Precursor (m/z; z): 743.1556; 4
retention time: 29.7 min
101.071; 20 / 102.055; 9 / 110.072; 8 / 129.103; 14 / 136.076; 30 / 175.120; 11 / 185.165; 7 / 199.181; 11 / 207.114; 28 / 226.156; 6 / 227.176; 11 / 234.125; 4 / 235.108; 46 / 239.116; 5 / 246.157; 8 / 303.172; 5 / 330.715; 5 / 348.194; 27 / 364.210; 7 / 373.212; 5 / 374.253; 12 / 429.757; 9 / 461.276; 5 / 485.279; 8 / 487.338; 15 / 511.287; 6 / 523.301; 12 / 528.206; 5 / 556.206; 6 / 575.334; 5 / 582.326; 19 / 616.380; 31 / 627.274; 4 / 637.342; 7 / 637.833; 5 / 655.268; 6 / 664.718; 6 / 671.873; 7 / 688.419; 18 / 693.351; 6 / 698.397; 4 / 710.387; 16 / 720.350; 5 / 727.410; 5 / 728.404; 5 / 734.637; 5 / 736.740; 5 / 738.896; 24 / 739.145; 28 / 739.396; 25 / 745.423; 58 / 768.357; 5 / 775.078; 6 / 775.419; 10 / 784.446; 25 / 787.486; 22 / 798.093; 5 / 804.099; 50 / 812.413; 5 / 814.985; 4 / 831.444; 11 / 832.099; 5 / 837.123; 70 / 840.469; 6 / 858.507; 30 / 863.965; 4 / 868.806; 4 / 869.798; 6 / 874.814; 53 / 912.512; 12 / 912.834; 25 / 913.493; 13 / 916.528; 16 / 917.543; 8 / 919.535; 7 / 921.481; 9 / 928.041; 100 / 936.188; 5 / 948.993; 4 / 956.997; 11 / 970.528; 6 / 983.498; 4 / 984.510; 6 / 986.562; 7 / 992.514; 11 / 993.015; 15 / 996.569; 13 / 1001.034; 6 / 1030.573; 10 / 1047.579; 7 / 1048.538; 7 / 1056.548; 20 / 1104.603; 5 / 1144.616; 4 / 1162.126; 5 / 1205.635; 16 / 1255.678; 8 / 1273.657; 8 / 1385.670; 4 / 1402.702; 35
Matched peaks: 928.041 -> y16^2+, 837.123 -> y22^3+, 874.814 -> y23^3+, 804.099 -> y21^3+, 235.108 -> b2, 136.076 -> immonium Y, 739.145 -> precursor-17^4+ M+1, 207.114 -> a2, 348.194 -> b3, 739.396 -> precursor-17^4+ M+2, 738.896 -> precursor-17^4+, 1205.635 -> y21^2+, 996.569 -> y17^2+, 912.512 -> y24^3+, 175.120 -> y1, 102.055 -> immonium E, 110.072 -> immonium H, 919.535 -> y16-17^2+, 775.078 -> y20^3+, 664.718 -> y17^3+, 461.276 -> b4, 1104.603 -> y19^2+, 736.740 -> y19^3+, 1162.126 -> y20^2+, 936.188 -> y25^3+, 814.985 -> y14^2+, 698.397 -> y18^3+
Likeliest peptide: YAILVSDDTHPETLLTLGHLNHVVRR
Est. probability: 0.90
Lower-ranked matches: none
Monoisotopic mass: 2968.5883 Da
Precursor mass error: +1.7 ppm
Intensity explained: 44%
Bond coverage: 12 of 25
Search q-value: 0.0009
Order taken from the database: P11-E12, T13-R25

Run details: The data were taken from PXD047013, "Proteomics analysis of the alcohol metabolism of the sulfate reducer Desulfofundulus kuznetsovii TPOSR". Species: Desulfofundulus sp. TPOSR. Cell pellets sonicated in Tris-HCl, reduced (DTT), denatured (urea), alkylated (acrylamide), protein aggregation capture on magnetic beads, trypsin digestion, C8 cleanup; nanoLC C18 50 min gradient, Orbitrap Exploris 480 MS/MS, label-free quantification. Experimental condition: strain: TPOSR (DSM 110707); genome: GCF_011393055.1; material: cells; treatment: lactate (20 mM) as electron donor; time: mid-exponential phase. Digested with trypsin. The spectra come from Orbitrap Exploris 480, and fragmentation was by HCD.